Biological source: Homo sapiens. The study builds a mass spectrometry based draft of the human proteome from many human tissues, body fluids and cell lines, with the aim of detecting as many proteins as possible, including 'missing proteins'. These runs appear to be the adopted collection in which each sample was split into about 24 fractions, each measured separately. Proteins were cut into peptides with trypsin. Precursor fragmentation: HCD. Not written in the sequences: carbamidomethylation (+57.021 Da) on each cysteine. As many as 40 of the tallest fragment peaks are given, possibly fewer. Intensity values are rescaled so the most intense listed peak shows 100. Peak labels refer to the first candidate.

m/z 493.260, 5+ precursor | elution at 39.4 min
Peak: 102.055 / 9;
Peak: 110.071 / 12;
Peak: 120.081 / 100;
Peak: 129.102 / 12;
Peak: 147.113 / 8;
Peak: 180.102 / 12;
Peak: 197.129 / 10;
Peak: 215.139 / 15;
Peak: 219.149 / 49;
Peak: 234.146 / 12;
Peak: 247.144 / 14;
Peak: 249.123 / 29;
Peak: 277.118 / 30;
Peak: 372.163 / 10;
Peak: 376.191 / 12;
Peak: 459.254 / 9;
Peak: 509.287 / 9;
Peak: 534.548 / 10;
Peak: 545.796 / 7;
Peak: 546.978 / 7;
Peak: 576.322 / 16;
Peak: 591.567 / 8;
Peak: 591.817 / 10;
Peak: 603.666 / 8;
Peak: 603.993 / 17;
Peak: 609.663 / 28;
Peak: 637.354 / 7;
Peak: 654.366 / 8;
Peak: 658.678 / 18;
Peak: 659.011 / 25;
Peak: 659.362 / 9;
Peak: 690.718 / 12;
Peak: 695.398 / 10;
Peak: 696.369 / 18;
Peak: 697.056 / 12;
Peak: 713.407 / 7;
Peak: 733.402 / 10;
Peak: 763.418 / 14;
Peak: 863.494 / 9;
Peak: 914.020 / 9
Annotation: 147.113 y1, 234.146 y2, 713.407 y6, 459.254 y8++, 763.418 y13++, 509.287 y13+++, 546.978 y14+++, 609.663 y16+++, 658.678 y17+++, 696.369 y18+++, 247.144 b2, 376.191 b3, 129.102 y1-H2O, 695.398 y6-H2O, 219.149 a2, 249.123 int. FE-CO, 277.118 int. FE, 102.055 immonium E, 110.071 immonium H, 120.081 immonium F, 659.011 y17+++ M+1
Peptide call: VFELM[+15.9949]TSLHTKLEGFHTQISK - very high, 99%
Mods: oxidation on M5
Theoretical neutral mass: 2461.2675 Da
Share of listed intensity explained: 68%
Bond coverage: 10 of 20
Protein match: Proteasome activator complex subunit 1 (PSME1, Q06323)
Location: 156-176
Species: Homo sapiens
Residues the ladder does not order: V1-F2, T6-S7, H9-E13, G14-F15, H16-I19